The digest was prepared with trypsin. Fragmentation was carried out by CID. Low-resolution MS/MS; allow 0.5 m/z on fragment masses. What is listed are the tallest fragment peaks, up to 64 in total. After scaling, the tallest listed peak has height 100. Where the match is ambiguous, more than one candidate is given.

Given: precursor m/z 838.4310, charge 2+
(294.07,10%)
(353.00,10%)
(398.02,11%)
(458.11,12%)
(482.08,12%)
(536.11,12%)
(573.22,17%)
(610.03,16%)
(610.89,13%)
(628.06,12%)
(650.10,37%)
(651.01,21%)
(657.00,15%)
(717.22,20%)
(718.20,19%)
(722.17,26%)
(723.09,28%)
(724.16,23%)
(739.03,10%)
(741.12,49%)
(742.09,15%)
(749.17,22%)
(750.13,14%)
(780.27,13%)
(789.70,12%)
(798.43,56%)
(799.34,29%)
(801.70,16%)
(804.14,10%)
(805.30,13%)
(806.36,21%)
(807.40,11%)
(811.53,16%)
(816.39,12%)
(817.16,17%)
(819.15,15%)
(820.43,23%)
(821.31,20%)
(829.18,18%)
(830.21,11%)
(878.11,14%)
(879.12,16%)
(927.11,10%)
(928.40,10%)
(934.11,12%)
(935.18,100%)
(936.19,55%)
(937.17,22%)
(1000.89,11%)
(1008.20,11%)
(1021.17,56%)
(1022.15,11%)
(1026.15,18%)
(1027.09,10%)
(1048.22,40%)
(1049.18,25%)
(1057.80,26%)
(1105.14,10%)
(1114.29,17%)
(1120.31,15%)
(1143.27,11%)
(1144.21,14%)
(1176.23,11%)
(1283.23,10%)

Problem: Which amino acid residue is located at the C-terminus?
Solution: Lysine [K].

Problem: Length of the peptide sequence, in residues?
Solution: A total of 14 residues.

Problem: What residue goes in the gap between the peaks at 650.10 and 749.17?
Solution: Peak-to-peak difference 99.07; matches valine (V), residue mass 99.07.

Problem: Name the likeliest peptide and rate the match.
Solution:
1. EIQEQIGEVNEIFK	secure

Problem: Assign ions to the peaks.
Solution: 935.18 -> y8; 798.43 -> b7; 936.19 -> y8 M+1; 741.12 -> b6; 1048.22 -> y9; 650.10 -> y5; 799.34 -> b7 M+1; 723.09 -> b6-H2O; 1049.18 -> y9 M+1; 749.17 -> y6; 717.22 -> y12++; 829.18 -> precursor-H2O++; 1026.15 -> b9; 610.03 -> b5-H2O; 742.09 -> b6 M+1; 750.13 -> y6 M+1; 878.11 -> y7; 482.08 -> b4-H2O; 536.11 -> y4; 628.06 -> b5; 1008.20 -> b9-H2O; 1176.23 -> y10; 927.11 -> b8; 294.07 -> y2; 1027.09 -> b9 M+1; 353.00 -> b3-H2O

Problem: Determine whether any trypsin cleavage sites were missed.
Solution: Count: 0.

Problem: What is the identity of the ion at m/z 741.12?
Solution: The peak at m/z 741.12 is the ion b6, which here means the first 6 residues (EIQEQI), charge 1+.

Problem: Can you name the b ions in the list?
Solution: b5, b6, b7, b8 and b9.